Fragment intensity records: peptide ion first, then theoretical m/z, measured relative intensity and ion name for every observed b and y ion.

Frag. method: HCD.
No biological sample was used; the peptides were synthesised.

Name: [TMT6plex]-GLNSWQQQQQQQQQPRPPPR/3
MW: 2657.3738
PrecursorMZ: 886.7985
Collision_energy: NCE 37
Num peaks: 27
175.119 19 y1
272.172 7 y2
287.192 19 b1
360.219 15 y6^2+
369.224 10 y3
400.276 16 b2
424.248 8 y7^2+
466.277 100 y4
514.319 22 b3
552.307 4 y9^2+
601.351 43 b4
616.336 4 y10^2+
680.366 7 y11^2+
719.431 7 y6
744.395 6 y12^2+
787.430 40 b5
808.424 6 y13^2+
872.453 7 y14^2+
915.489 36 b6
936.483 5 y15^2+
1029.522 4 y16^2+
1043.547 20 b7
1073.038 11 y17^2+
1097.059 12 b16^2+
1130.060 7 y18^2+
1186.602 5 y19^2+
1242.638 7 b19^2+

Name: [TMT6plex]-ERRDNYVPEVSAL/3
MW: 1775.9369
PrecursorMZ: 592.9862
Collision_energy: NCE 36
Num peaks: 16
132.102 28 y1
203.139 18 y2
290.171 3 y3
359.213 3 b1
393.725 4 b4^2+
515.314 2 b2
518.282 8 y5
532.278 9 b6^2+
581.812 34 b7^2+
630.338 2 b8^2+
671.415 2 b3
694.860 100 b9^2+
744.394 19 b10^2+
786.442 3 b4
787.910 21 b11^2+
823.428 9 b12^2+

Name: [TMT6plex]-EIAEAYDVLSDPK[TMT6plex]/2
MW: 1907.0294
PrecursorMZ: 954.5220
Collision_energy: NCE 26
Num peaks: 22
359.213 5 b1
376.276 2 y1
472.297 6 b2
473.328 100 y2
543.334 4 b3
588.355 2 y3
672.377 8 b4
675.387 4 y4
743.414 7 b5
788.472 3 y5
887.540 5 y6
906.477 5 b6
1002.567 3 y7
1021.504 11 b7
1120.572 6 b8
1165.630 2 y8
1233.656 5 b9
1236.667 2 y9
1320.688 2 b10
1365.710 1 y10
1435.715 37 b11
1549.831 1 y12